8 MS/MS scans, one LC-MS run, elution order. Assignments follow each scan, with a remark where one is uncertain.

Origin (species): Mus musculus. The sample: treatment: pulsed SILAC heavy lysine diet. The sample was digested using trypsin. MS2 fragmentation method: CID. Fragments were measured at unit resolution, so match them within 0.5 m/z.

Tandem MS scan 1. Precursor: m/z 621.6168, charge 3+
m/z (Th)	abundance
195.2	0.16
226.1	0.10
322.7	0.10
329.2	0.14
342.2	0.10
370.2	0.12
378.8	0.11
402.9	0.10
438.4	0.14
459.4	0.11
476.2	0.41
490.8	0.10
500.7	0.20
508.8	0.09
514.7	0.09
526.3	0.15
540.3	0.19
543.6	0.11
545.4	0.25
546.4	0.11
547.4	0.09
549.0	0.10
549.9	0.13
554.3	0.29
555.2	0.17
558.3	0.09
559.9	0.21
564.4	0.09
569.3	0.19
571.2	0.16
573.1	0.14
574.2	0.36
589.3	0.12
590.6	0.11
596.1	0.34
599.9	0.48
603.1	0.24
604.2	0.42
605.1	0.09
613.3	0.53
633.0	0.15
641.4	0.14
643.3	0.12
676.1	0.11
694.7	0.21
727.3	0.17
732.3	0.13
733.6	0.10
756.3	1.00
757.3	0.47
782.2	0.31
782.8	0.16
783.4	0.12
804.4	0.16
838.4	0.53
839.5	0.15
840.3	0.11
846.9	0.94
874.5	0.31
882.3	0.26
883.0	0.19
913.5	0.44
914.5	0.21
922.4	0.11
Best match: unidentified

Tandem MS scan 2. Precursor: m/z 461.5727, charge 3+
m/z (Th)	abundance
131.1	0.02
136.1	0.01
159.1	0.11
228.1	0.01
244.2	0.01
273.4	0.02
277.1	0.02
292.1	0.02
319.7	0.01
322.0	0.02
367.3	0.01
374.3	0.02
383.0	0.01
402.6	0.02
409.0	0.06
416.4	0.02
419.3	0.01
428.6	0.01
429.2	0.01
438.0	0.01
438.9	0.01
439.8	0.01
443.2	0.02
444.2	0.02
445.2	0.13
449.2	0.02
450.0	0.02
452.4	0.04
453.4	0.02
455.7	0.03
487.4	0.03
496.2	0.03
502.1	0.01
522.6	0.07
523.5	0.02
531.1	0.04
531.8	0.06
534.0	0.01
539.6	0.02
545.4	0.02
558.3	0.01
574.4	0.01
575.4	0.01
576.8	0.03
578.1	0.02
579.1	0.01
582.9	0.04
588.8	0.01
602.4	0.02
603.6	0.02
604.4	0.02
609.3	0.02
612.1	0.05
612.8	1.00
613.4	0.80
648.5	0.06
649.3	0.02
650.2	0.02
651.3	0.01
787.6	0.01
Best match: SAYQEAMDISK[Label:13C(6)]K[Label:13C(6)] (confidence 0.99)
Share of listed intensity explained: 39%
Residues the ladder does not order: Y3-M7, S10-K12
Explained peaks: 131.1 [a2], 159.1 [b2], 374.3 [y3], 487.4 [y4], 496.2 [b9-H2O^2], 602.4 [y5], 612.8 [y10^2], 648.5 [y11^2]

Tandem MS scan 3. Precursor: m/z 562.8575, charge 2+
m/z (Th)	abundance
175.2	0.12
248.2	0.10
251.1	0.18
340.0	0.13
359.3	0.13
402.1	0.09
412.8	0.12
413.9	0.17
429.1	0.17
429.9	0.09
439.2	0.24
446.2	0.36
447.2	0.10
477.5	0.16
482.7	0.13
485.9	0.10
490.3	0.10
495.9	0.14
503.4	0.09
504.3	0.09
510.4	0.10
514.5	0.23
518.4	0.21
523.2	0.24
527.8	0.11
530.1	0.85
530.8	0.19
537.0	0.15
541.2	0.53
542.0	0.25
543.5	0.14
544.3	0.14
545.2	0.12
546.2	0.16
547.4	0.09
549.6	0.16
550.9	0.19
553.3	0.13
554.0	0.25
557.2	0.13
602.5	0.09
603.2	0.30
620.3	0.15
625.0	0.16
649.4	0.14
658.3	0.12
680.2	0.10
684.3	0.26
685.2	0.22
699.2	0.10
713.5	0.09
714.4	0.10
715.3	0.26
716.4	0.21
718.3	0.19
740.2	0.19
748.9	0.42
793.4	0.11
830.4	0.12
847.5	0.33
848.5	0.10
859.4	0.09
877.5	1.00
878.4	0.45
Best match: unidentified

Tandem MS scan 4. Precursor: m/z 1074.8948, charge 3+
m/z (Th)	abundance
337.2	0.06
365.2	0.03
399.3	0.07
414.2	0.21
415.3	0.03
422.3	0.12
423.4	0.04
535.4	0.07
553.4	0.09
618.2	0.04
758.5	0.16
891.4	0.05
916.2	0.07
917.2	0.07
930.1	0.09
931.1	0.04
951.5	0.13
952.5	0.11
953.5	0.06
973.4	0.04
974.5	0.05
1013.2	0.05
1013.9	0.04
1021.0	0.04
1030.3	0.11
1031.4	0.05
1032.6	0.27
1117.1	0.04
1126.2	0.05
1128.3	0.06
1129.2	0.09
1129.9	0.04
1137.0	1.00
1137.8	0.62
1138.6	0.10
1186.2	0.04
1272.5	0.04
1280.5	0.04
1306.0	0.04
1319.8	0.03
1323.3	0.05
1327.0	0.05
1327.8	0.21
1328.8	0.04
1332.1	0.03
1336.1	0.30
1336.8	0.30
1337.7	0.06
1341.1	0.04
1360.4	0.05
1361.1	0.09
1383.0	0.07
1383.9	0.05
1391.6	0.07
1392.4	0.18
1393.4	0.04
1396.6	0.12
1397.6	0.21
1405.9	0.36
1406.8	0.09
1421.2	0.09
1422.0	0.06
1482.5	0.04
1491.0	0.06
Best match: EGPVGLP[Oxidation]GIDGRPGPIGPAGPRGEAGNIGFP[Oxidation]GPK (confidence 0.35); else none of these (confidence 0.65)
Explained peaks: 365.2 [b4-H2O], 414.2 [y4], 415.3 [y4 isotope], 422.3 [b5-H2O], 553.4 [b6], 618.2 [y6], 758.5 [y24^3], 951.5 [b10], 973.4 [y10], 1030.3 [y22^2], 1032.6 [b22^2], 1137.0 [y24^2], 1336.1 [y28^2], 1392.4 [y29^2], 1396.6 [b30-H2O^2 or b30-NH3^2], 1421.2 [y30^2]

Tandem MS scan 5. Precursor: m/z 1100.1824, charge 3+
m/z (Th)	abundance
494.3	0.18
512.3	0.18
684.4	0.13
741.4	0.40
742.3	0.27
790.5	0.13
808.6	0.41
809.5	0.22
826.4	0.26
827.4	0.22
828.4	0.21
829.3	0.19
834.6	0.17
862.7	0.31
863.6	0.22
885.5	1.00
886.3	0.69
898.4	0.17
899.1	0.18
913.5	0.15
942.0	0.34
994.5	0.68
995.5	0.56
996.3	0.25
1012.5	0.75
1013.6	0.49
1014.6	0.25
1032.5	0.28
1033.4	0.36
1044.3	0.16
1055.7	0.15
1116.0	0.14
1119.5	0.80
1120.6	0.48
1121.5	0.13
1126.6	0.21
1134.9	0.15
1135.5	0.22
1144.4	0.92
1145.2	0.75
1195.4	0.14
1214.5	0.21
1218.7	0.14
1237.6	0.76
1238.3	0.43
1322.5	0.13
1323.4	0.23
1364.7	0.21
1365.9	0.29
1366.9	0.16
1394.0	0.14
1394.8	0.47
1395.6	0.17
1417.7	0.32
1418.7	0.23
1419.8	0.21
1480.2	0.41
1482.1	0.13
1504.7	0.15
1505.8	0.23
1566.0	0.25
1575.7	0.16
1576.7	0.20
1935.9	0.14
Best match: GGGGLGLGSGLSVGGSGFSAGSSQGGMSFGSGGGSGSSVK[Label:13C(6)] (confidence 0.99)
Share of listed intensity explained: 53%
Residues the ladder does not order: G1-L7, G10-L11, S16-F18, G21-S22, S23-Q24, G25-M27, G33-K40
Explained peaks: 494.3 [b7-H2O], 512.3 [b7], 684.4 [y8], 741.4 [y9], 790.5 [y18^2], 826.4 [b11], 828.4 [y10], 862.7 [y20^2], 885.5 [y11], 886.3 [y11 isotope], 898.4 [y21^2], 913.5 [b12], 994.5 [b13-H2O], 1012.5 [b13], 1013.6 [b13 isotope], 1032.5 [y12], 1116.0 [y26^2], 1119.5 [y13], 1120.6 [y13 isotope], 1126.6 [b15], 1144.4 [y27^2], 1322.5 [y31^2], 1364.7 [y16], 1365.9 [y32^2], 1394.0 [y33^2], 1417.7 [b18], 1418.7 [b18 isotope], 1504.7 [b19], 1575.7 [b20], 1576.7 [b20 isotope]

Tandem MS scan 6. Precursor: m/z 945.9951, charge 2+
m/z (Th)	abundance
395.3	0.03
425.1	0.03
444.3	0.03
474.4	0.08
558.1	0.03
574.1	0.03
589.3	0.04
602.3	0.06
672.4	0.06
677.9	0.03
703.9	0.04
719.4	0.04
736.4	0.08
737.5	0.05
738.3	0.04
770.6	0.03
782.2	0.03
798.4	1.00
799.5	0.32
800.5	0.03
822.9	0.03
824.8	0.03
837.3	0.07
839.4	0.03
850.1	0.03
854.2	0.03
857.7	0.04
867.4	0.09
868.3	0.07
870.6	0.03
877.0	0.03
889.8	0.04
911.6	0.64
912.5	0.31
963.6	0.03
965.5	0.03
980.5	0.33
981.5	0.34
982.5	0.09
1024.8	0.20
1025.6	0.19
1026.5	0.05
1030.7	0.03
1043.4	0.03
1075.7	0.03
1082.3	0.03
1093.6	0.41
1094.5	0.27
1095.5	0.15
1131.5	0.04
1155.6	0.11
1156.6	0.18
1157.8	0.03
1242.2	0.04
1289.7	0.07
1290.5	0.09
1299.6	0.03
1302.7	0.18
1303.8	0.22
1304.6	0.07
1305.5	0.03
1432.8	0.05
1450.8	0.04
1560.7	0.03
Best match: LAM[Oxidation]QEFMILPVGASSFK[Label:13C(6)] (confidence 0.99)
Share of listed intensity explained: 62%
Residues the ladder does not order: L1-E5, P10-V11, G12-A13, S14-K17
Explained peaks: 474.4 [y4], 589.3 [b5], 602.3 [y6], 719.4 [b6-NH3], 736.4 [b6], 798.4 [y8], 799.5 [y8 isotope], 839.4 [a7], 867.4 [b7], 911.6 [y9], 912.5 [y9 isotope], 963.6 [b8-NH3], 980.5 [b8], 1024.8 [y10], 1093.6 [b9], 1094.5 [b9 isotope], 1155.6 [y11], 1289.7 [b11], 1302.7 [y12]

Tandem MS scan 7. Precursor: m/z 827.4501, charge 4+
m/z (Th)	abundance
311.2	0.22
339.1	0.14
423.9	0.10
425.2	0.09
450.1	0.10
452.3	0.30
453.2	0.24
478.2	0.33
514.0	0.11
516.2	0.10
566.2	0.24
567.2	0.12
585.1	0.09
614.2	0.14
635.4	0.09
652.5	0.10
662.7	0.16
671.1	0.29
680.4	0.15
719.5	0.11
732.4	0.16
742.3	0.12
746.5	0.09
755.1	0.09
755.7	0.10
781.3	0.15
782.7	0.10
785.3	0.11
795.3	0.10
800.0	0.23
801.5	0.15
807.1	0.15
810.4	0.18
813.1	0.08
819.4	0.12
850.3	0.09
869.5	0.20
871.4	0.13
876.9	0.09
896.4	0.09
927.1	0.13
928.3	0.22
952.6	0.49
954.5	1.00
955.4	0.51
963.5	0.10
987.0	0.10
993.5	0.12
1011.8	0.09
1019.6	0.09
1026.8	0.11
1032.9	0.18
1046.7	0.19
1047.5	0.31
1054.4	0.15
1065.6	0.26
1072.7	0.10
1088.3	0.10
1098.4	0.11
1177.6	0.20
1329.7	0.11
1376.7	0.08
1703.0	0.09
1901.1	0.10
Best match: LPAGLPTSLLTLYLDNNKISNIPDEYFKR isolated at M+1 (confidence 0.60); else LPAGLPTSLLTLYLDNNKISN[Deamidated]IPDEYFKR (confidence 0.20); else none of these (confidence 0.20)
Explained peaks under the best match: 311.2 [a4], 339.1 [b4], 450.1 [y3], 452.3 [b5], 478.2 [y7^2], 671.1 [b13^2], 719.5 [b8-H2O], 742.3 [y5], 755.7 [y12^2], 785.3 [b15^2], 850.3 [b9], 869.5 [y14^2], 927.1 [y15^2], 952.6 [y24^3], 954.5 [y7], 955.4 [y7 isotope], 963.5 [b10 or b18^2], 1019.6 [b19^2], 1032.9 [y27^3], 1046.7 [b11-H2O], 1054.4 [b20-H2O^2], 1177.6 [b12]

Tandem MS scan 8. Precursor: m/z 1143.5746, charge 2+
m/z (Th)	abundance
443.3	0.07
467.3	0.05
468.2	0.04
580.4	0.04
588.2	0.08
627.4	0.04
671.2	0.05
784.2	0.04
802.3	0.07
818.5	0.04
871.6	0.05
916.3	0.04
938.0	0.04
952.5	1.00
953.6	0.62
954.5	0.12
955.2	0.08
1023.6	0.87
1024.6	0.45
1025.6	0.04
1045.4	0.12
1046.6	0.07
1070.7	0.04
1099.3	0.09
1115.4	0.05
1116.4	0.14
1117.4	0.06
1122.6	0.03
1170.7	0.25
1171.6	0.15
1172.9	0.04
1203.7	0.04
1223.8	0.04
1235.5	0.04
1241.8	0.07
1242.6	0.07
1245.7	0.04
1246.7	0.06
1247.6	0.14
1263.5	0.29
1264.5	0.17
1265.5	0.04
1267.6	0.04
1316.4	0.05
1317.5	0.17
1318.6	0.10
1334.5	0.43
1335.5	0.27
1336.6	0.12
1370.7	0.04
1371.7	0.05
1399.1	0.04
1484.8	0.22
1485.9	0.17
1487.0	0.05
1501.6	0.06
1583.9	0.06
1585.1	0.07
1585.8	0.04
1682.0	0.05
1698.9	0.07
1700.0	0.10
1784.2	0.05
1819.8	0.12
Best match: DMDLIDVNEAFAPQFLSVQK[Label:13C(6)] (confidence 0.99)
Share of listed intensity explained: 79%
Residues the ladder does not order: D1-I5, P13-F15, S17-K20
Explained peaks: 467.3 [y4], 580.4 [y5], 588.2 [b5], 802.3 [b7], 916.3 [b8], 952.5 [y8], 953.6 [y8 isotope], 1023.6 [y9], 1024.6 [y9 isotope], 1045.4 [b9], 1046.6 [b9 isotope], 1099.3 [b10-NH3], 1116.4 [b10], 1117.4 [b10 isotope], 1170.7 [y10], 1171.6 [y10 isotope], 1223.8 [y11-H2O], 1235.5 [a11], 1241.8 [y11], 1245.7 [b11-H2O], 1246.7 [b11-NH3], 1263.5 [b11], 1264.5 [b11 isotope], 1317.5 [b12-NH3], 1318.6 [b12-NH3 isotope], 1334.5 [b12], 1335.5 [b12 isotope], 1370.7 [y12], 1484.8 [y13], 1485.9 [y13 isotope], 1583.9 [y14], 1585.1 [y14 isotope], 1698.9 [y15], 1819.8 [b16]